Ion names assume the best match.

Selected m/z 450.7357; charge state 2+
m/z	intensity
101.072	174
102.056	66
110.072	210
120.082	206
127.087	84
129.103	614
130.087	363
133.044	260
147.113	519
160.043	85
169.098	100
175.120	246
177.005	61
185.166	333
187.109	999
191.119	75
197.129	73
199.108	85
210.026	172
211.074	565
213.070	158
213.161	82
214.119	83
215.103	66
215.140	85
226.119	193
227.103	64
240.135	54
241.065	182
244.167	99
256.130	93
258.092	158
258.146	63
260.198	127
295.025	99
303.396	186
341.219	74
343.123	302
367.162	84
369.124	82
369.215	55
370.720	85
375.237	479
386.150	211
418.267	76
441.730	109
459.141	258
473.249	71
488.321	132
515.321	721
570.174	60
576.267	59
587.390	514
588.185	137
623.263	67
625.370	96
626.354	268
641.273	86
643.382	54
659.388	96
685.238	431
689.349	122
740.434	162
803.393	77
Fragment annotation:
  147.113 y1+ +K
  260.198 y2+ +L
  418.267 y4+ +SA
  515.321 y5+ +P
  643.382 y6+ +Q
  740.434 y7+ +P
  370.720 y7++
  258.092 b2+ +C[Carbamidomethyl]P
  386.150 b3+ +Q
  641.273 b6+ +PSA
  129.103 y1-H2O+
  130.087 y1-NH3+
  625.370 y6-H2O+
  626.354 y6-NH3+
  369.124 b3-NH3+
  623.263 b6-H2O+
  133.044 a1+
  441.730 parent-H2O++
  256.130 internal PSA
  369.215 internal PSAL
  101.072 immonium Q
Candidate: C[Carbamidomethyl]PQPSALK
How sure: confident, 99%
Mods: carbamidomethylation on C1 | Molecular formula: C38H65N11O12S | Theoretical neutral mass: 899.4535 Da | Mass error: +3.7 ppm | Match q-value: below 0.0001 | Order not fixed by the main ion series: S5-A6

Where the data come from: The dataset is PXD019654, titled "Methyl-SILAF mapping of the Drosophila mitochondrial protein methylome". Organism: Drosophila melanogaster. Protein cleavage by trypsin. Fragmentation: HCD.